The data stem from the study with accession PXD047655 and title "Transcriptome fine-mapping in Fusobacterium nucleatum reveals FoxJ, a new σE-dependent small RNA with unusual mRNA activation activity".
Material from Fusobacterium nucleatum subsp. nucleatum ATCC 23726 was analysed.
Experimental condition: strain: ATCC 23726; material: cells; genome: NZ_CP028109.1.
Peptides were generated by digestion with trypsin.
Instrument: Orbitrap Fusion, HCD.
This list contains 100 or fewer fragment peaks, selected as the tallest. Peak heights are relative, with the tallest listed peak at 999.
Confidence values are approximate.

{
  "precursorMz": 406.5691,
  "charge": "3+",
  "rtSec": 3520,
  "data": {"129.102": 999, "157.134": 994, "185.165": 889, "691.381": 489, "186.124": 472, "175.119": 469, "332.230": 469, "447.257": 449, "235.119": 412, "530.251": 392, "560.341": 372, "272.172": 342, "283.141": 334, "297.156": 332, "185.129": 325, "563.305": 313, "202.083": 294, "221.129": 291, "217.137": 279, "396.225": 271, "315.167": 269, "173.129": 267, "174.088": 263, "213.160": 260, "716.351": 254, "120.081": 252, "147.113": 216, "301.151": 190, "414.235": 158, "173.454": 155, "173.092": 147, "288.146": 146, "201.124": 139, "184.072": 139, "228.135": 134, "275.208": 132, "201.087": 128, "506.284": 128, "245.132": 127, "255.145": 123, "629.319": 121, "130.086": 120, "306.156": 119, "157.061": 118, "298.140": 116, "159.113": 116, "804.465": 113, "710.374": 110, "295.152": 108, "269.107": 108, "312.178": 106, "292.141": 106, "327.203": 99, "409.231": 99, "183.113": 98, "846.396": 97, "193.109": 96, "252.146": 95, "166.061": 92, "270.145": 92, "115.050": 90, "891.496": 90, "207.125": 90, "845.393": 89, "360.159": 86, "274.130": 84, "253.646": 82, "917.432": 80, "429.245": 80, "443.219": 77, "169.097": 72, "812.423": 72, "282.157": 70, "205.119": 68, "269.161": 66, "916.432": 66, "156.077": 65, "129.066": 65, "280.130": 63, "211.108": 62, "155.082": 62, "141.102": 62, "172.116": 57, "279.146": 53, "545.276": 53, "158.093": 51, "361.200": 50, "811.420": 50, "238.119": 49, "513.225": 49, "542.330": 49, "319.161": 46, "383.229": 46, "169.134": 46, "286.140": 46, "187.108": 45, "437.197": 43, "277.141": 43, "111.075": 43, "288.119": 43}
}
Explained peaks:
y1-H2O: 129.102
a2: 185.165
y6: 691.381
y3: 332.230
y4: 447.257
y5: 560.341
internal INS-H2O: 297.156
b4-H2O: 396.225
internal INS: 315.167
b2: 213.160
y1: 147.113
internal DGK: 301.151
b4: 414.235
y2: 275.208
y1-NH3: 130.086
y7: 804.465
b3: 327.203
y8: 891.496
internal MLD: 360.159
y4-H2O: 429.245
y5-H2O: 542.330
internal LDG: 286.140
Proposed peptide: VINSIMLDGKK (high, 99%)
Elemental formula: C53H96N14O16S
Calculated monoisotopic mass: 1216.6849 Da
Precursor mass error: +0.4 ppm
Looks chimeric with: AILAESVSMHR [z=3] - y1 175.119, b2 185.129, y2 312.178, y3 443.219, y4 530.251, y5 629.319, y6 716.351, y7 845.393, y8 916.432